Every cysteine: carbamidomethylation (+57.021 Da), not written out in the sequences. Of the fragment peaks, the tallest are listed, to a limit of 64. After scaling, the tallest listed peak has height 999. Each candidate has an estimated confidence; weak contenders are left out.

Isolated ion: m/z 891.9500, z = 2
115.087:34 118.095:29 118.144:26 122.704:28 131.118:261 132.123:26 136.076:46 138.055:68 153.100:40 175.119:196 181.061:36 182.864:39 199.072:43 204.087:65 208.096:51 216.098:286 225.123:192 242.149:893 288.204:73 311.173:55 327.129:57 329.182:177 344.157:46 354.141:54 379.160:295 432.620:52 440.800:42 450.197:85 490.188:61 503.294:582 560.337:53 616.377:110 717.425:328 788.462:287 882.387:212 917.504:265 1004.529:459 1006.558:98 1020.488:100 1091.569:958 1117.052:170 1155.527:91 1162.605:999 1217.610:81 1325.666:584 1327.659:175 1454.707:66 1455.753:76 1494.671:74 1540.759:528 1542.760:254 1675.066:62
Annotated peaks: 175.119 is y1 +R; 288.204 is y2 +L; 503.294 is y4 +SQ; 616.377 is y5 +I; 717.425 is y6 +T; 788.462 is y7 +A; 917.504 is y8 +E; 1004.529 is y9 +S; 1091.569 is y10 +S; 1162.605 is y11 +A; 1325.666 is y12 +Y; 1540.759 is y14 +SQ; 242.149 is b2 +LQ; 329.182 is b3 +S; 225.123 is b2-NH3; 311.173 is b3-H2O; 216.098 is internal QS; 344.157 is internal QSQ; 379.160 is internal SQY; 450.197 is internal SQYA; 136.076 is Imm-Y
Interpretation: LQSQYASSEATISQLR via the M+1 peak (good)
Mods: none; Elemental formula: C75H124N22O28; Explained intensity: 75%; Cleavages seen: 13 of 15; Protein's organism: Homo sapiens; Neutral mass: 1781.885 Da (M+1 peak); Order taken from the database: L1-Q2, S13-Q14

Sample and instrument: Sample origin: Homo sapiens. Digestion protease: trypsin. Fragmentation: HCD.